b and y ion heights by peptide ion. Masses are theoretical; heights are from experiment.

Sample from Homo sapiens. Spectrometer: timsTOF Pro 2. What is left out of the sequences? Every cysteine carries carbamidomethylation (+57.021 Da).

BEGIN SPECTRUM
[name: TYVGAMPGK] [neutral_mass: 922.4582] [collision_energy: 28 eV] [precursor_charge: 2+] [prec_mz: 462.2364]
                m/e  Relative intensity                 ion
===========================================================
            301.187                1000                  y3
            560.286                 681                  y6
            659.354                 313                  y7
            265.118                 243                  b2
            822.418                 222                  y8
            204.134                 108                  y2
            432.228                  59                  y4
END SPECTRUM

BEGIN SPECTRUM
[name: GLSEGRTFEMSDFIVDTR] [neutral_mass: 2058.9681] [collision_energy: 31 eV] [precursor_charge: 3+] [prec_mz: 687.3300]
                m/e  Relative intensity                 ion
===========================================================
            945.439                1000             y16(2+)
            977.469                 948                  b9
            490.262                 571                  y4
            848.426                 493                  b8
            603.346                 416                  y5
            258.145                 403                  b3
            391.194                 390                  y3
            750.414                 390                  y6
            729.322                 286             b13(2+)
            952.473                 286                  y8
            701.358                 260                  b7
           1195.541                 169                 b11
END SPECTRUM

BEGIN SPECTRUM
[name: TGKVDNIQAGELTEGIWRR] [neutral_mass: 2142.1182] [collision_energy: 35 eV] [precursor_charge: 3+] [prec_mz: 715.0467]
                m/e  Relative intensity                 ion
===========================================================
            928.984                1000             y16(2+)
            644.344                 685             y11(2+)
            386.240                 630                  b4
            515.793                 582              y8(2+)
            428.730                 568              b8(2+)
           1021.543                 486             y18(2+)
            879.450                 479             y15(2+)
            664.346                 466             b13(2+)
            287.171                 459                  b3
            993.032                 397             y17(2+)
            608.825                 377             y10(2+)
            459.251                 370              y7(2+)
            821.937                 370             y14(2+)
            708.373                 336             y12(2+)
            856.452                 329                  b8
           1113.553                 281                 b11
            344.206                 260              y5(2+)
            501.267                 247                  b5
            764.915                 233             y13(2+)
            687.405                 212                  y5
            728.394                 205                  b7
            408.727                 192              y6(2+)
            985.010                 158             b18(2+)
           1456.728                 144                 b14
            517.299                  75                  y3
END SPECTRUM

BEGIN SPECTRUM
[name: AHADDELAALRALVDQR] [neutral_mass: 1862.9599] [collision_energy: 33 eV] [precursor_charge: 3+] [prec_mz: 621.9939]
                m/e  Relative intensity                 ion
===========================================================
            303.178                1000                  y2
            828.439                 868             y15(2+)
            617.812                 735             b12(2+)
            735.407                 610             y13(2+)
            485.793                 478              y8(2+)
            792.921                 448             y14(2+)
            209.103                 360                  b2
            556.830                 360             y10(2+)
            582.294                 360             b11(2+)
            781.402                 360             b15(2+)
            521.312                 309              y9(2+)
            970.579                 272                  y8
            510.194                 265                  b5
            701.394                 177                  y6
            677.894                 162             y12(2+)
            280.140                 147                  b3
            630.357                 147                  y5
            613.372                 110             y11(2+)
            752.321                  74                  b7
END SPECTRUM

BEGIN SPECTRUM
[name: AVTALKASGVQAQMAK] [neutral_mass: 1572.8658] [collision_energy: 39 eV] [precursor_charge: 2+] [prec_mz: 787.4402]
                m/e  Relative intensity                 ion
===========================================================
            919.467                1000                  y9
            775.413                 795                  y7
            343.198                 667                  b4
           1026.594                 564                 b11
            349.190                 333                  y3
           1097.631                 308                 b12
           1118.599                 308                 y11
            655.414                 256                  b7
            990.504                 256                 y10
END SPECTRUM

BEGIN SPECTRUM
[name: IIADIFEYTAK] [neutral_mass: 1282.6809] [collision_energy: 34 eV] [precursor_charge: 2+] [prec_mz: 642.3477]
                m/e  Relative intensity                 ion
===========================================================
            758.372                1000                  y6
            871.456                1000                  y7
            986.483                 939                  y8
           1057.520                 879                  y9
            482.261                 758                  y4
            611.304                 758                  y5
           1170.604                 758                 y10
            319.198                 424                  y3
END SPECTRUM